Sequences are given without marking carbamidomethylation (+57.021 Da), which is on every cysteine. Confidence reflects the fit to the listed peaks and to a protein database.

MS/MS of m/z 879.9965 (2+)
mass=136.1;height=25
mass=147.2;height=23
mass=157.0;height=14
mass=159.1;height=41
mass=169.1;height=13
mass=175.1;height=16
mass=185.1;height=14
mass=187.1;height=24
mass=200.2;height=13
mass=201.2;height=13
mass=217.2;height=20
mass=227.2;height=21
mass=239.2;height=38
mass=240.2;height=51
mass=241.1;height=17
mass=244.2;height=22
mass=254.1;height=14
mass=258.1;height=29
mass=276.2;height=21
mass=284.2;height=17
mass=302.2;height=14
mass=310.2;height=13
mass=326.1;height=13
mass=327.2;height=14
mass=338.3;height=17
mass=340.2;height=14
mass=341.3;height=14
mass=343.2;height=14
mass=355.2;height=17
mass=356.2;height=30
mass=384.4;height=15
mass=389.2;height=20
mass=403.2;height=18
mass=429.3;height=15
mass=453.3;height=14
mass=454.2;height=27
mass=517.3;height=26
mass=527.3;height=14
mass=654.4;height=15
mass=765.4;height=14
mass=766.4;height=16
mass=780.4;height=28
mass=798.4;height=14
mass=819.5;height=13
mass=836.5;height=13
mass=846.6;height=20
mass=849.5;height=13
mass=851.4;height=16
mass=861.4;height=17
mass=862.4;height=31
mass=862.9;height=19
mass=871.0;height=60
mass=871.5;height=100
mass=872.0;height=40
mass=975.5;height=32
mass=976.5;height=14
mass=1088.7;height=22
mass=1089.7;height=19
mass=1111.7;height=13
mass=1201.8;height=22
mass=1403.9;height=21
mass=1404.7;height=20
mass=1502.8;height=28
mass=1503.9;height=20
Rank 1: QKVDSLLESLEKIEK
ID confidence: 0.99
Modified residues: none; Chemical formula: C77H135N19O27; Protein match: Heterogeneous nuclear ribonucleoproteins C1/C2 (Hnrnpc, Q9Z204); Protein positions: 206-220; Protein's organism: Mus musculus; Measured neutral mass: 1757.978 Da; Order not fixed by the main ion series: Q1-K2, D4-S5, S9-E11
Fragment matches:
- p-H2O²⁺, 871.0
- b2-NH3, 240.2
- b2-H2O, 239.2
- y8, 975.5
- b3, 356.2
- y2-H2O, 258.1
- y13, 1502.8
- b4-NH3, 454.2
- y4, 517.3
- y1, 147.2
- y9, 1088.7
- y10, 1201.8
- y2, 276.2
- y12, 1403.9
- y7, 846.6
- y12+i, 1404.7
- y3, 389.2
- y13+i, 1503.9
- y9+i, 1089.7
- b3-H2O, 338.3
- b7-H2O, 766.4
- b6-NH3, 654.4
- y8+i, 976.5
- b4-H2O, 453.3

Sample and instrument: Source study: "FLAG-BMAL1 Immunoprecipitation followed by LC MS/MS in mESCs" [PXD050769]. Material from Mus musculus was analysed. Experimental condition: strain: embryonic stem cells; material: nuclear extract; genotype: FLAG-BMAL1 expressing; treatment: anti-FLAG immunoprecipitation; extract: anti-FLAG pull-down, on-bead tryptic digest. Proteolysis was carried out with trypsin. The spectra come from LTQ Orbitrap, and fragmentation was by HCD. MS2 resolution: low (0.5 m/z tolerance).